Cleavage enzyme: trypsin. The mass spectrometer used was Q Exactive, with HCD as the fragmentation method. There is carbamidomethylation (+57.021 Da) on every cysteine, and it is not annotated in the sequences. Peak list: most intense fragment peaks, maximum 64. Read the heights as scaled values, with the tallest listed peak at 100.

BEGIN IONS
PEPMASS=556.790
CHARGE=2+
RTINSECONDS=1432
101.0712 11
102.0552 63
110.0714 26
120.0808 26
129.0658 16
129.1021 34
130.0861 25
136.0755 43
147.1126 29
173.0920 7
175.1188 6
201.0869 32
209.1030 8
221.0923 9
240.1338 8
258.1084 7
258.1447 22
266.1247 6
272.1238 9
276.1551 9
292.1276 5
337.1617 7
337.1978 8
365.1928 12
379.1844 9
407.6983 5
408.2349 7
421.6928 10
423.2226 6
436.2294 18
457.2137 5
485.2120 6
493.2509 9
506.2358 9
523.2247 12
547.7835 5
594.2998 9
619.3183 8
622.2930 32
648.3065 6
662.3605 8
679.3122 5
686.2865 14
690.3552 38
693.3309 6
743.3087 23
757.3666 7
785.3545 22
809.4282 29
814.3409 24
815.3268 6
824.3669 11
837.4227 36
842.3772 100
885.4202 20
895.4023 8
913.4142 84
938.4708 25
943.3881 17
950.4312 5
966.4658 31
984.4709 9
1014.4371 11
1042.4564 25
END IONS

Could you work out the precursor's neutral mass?
A neutral mass of 1111.565 Da follows from (m/z − 1.00728) × 2.

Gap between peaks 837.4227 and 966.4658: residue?
Here the gap is 129.0431, a match for glutamate (E) with its residue mass of 129.0426.

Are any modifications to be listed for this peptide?
No, none.

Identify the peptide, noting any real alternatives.
AYRDLAFEK
Match confidence: 0.99

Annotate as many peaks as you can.
102.06: Imm-E; 120.08: Imm-F; 129.10: y(1)-18; 130.09: y(1)-17; 136.08: Imm-Y; 147.11: y(1); 258.14: y(2)-18; 276.16: y(2); 423.22: y(3); 506.24: b(4); 547.78: prec-18^2+; 619.32: b(5); 662.36: a(6); 690.36: b(6); 809.43: a(7); 837.42: b(7); 938.47: a(8); 966.47: b(8)

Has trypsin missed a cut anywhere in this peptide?
Missed sites: 1, after R3.

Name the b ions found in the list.
b4, b5, b6, b7 and b8.

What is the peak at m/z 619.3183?
m/z 619.3183 = b(5); the first 5 residues (AYRDL), charge 1+.

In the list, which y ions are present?
y1, y2 and y3.